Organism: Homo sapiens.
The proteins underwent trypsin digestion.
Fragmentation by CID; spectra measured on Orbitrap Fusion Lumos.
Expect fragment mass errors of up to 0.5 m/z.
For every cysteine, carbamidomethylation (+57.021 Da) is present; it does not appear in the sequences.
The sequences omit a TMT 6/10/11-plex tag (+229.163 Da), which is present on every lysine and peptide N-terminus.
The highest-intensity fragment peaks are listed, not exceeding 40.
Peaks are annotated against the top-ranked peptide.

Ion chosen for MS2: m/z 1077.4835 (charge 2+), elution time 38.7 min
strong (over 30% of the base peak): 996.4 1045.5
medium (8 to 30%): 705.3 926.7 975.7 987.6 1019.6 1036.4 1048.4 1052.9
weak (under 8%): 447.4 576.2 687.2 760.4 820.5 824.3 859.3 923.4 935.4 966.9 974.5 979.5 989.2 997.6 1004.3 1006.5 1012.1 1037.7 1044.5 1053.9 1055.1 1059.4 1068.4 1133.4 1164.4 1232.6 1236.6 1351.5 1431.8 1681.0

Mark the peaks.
{"447.4": "y(2)", "576.2": "y(3)", "705.3": "y(4)", "820.5": "y(5)", "935.4": "y(6)", "824.3": "b(5)", "923.4": "b(6)", "687.2": "y(4)-H2O", "1004.3": "y(7)-H3PO4", "1133.4": "y(8)-H3PO4", "1232.6": "y(9)-H3PO4", "1236.6": "b(9)-H3PO4", "1351.5": "b(10)-H3PO4", "1068.4": "precursor-H2O^2"}

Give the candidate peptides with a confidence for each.
  TM(+15.99)FAQVES(+79.97)DDEEAK (very high)